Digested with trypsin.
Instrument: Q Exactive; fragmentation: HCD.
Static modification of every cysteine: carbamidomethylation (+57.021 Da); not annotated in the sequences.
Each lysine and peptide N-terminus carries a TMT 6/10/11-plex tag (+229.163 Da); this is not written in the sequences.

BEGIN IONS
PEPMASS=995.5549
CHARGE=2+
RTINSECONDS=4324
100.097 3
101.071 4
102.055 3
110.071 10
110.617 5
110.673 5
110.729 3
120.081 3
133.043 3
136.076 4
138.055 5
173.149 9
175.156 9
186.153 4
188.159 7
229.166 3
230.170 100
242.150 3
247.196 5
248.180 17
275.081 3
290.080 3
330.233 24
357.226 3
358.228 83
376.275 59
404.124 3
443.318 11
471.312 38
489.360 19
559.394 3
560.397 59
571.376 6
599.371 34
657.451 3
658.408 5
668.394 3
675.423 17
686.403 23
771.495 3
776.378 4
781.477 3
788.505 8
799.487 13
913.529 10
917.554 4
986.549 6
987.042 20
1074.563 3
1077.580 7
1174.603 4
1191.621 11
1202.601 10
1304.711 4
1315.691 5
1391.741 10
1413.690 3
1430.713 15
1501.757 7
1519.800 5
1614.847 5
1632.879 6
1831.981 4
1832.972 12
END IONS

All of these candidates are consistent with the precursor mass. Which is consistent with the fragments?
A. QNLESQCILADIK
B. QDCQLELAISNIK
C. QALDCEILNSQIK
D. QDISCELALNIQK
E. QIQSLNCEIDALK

Pick E, QIQSLNCEIDALK. Compare the matched b and y ions: 10 for A, 6 for B, 6 for C, 4 for D and 23 for E.

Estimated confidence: firm, 99%
Peak assignments: 230.170 = whole tag; 358.228 = b(1); 560.397 = y(3); 376.275 = y(1); 471.312 = b(2); 599.371 = b(3); 330.233 = a(1); 686.403 = b(4); 987.042 = precursor-NH3²⁺; 489.360 = y(2); 675.423 = y(4); 1430.713 = b(10); 799.487 = b(5); 1191.621 = y(8); 443.318 = a(2); 913.529 = b(6); 1202.601 = b(8); 1391.741 = y(10); 788.505 = y(5); 1501.757 = b(11); 1077.580 = y(7); 571.376 = a(3); 1632.879 = y(12); 986.549 = precursor-H2O²⁺; 1519.800 = y(11); 658.408 = a(4); 1614.847 = b(12); 1315.691 = b(9); 1174.603 = y(8)-NH3; 1304.711 = y(9); 917.554 = y(6); 101.071 = Imm-Q; 275.081 = int NC; 290.080 = int CE; 1413.690 = b(10)-NH3; 781.477 = b(5)-H2O; 404.124 = int NCE; 668.394 = b(4)-H2O; 102.055 = Imm-E; 242.150 = int IQ; 771.495 = a(5); 133.043 = Imm-C(cam)